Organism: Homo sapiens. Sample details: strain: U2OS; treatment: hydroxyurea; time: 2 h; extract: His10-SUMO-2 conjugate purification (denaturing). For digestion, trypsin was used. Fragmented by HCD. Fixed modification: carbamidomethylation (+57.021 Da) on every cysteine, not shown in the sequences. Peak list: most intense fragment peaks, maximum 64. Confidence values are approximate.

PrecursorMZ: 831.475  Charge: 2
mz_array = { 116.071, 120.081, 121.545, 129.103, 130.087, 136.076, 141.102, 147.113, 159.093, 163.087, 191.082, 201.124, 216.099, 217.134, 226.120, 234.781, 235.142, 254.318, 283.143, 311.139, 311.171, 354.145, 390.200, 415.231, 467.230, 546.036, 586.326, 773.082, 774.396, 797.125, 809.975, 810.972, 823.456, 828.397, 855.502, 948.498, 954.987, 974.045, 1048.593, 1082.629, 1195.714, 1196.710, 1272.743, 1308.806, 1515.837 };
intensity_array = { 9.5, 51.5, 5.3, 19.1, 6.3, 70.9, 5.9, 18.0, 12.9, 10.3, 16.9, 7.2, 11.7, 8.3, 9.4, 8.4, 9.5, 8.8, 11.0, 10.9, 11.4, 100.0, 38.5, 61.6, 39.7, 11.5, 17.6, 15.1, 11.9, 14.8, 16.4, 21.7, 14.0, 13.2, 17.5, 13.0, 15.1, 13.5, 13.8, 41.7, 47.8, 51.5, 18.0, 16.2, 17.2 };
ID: [+43.0058]-FYLLNIRLPVNEK
Chance of being right: 99%
Chemical formula: C78H124N20O20 | Monoisotopic mass: 1660.9301 Da | Bond coverage: 8 of 12 | Protein match: Protein wntless homolog (WLS, Q5T9L3) | Residues: 194-206 | Taxon: Homo sapiens | Order taken from the database: N5-I6, R7-L8, P9-V10, N11-E12
Fragment assignments: 120.081: imm. F, 129.103: y1-H2O, 130.087: y1-NH3, 136.076: imm. Y, 147.113: y1, 163.087: a1, 191.082: b1, 311.171: internal PVN, 354.145: b2, 390.200: y3, 467.230: b3, 586.326: y5, 855.502: y7, 1082.629: y9, 1195.714: y10, 1196.710: y10 isotope, 1272.743: b10, 1308.806: y11, 1515.837: b12